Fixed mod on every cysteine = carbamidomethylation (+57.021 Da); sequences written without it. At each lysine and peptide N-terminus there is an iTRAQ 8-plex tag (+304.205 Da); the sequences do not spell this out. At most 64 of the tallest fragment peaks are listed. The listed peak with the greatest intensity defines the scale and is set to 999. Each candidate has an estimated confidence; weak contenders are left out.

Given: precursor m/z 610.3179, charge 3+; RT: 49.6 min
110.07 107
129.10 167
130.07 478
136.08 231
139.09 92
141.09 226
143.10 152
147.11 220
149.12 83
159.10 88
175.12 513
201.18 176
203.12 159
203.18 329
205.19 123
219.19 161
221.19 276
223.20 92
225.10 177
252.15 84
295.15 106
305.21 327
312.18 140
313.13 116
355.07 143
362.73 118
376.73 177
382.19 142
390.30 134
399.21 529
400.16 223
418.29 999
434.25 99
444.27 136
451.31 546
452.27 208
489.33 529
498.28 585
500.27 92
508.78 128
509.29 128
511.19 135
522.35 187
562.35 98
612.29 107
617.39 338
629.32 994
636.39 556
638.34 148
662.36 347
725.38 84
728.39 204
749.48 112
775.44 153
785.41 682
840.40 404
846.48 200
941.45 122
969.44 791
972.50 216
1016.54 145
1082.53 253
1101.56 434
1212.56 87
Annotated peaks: 418.29 b(1), 629.32 y(5), 785.41 y(7), 498.28 y(4), 399.21 y(3), 489.33 b(2), 175.12 y(1), 1101.56 b(8), 617.39 b(3), 728.39 y(6), 312.18 y(2), 390.30 a(1), 612.29 y(5)-NH3, 110.07 immonium H, 295.15 y(2)-NH3, 1212.56 y(11)
First choice: LAQSN(-17.03)GWGVMVSHR
Probability correct: 0.70
Runners-up: none
Measured neutral mass: 1827.932 Da

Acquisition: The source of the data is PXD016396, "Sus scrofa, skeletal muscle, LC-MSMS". The biological source of the sample is Sus scrofa domesticus. Sample conditions: run type: fraction series; strain: Duroc x Landrace x Large White crossbred; material: longissimus dorsi skeletal muscle; multiplexed diets: control (1.31% lysine), lysine deficiency (0.83% lysine), lysine rescue, pooled reference; fraction: 8. Protein digestion was performed with trypsin. Mass spectrometer: Orbitrap Fusion. Fragmentation method: HCD.